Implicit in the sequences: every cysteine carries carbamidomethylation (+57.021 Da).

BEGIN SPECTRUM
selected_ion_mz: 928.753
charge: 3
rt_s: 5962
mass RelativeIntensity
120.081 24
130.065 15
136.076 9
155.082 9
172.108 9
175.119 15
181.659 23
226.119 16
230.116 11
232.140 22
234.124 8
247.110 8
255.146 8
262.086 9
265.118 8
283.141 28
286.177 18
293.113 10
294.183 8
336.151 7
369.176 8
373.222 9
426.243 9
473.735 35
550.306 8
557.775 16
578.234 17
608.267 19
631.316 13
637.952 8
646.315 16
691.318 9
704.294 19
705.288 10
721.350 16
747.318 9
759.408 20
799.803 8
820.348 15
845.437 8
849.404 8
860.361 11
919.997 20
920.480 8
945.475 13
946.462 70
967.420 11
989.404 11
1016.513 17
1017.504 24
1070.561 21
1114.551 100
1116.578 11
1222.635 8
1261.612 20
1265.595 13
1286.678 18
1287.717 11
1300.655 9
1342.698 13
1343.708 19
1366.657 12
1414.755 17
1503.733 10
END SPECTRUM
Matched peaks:
- 1114.551: y11
- 946.462: y9
- 473.735: y9^2
- 283.141: int. PGQ
- 120.081: immonium F
- 1017.504: y10
- 232.140: y2
- 1261.612: y12
- 608.267: y6
- 704.294: b6
- 226.119: int. QP
- 721.350: y7
- 557.775: y11^2
- 175.119: y1
- 631.316: y12^2
- 989.404: b9
- 1503.733: y14
- 293.113: b2
- 155.082: int. PG
- 691.318: int. PGMYEL
- 136.076: immonium Y
- 265.118: a2
- 849.404: y8
Suggested sequence: EYEPGQPGMYELEFPAPQLSSSDGR
Posterior probability: 0.99
Explained intensity: 51%
From protein: Conserved alanine and leucine rich protein (Rv2714, I6YA29)
Protein positions: 12-36
Species: Mycobacterium tuberculosis
Residues the ladder does not order: E1-Y2, E3-Q6, P7-M9, Y10-E11, L12-E13, S20-D23

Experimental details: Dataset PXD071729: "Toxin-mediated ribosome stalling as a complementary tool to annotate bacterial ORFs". Sample from Mycobacterium tuberculosis H37Rv. The study uses induction of the ribosome-stalling toxin VapC4 in Mycobacterium tuberculosis to find newly synthesized proteins and help annotate open reading frames. A vapC4 expression plasmid was induced (or not) with anhydrotetracycline in a parental strain and a vapBC4 deletion strain, and nascent proteins were labelled and enriched. Peptides were produced with trypsin as the protease. Spectra from Orbitrap Eclipse.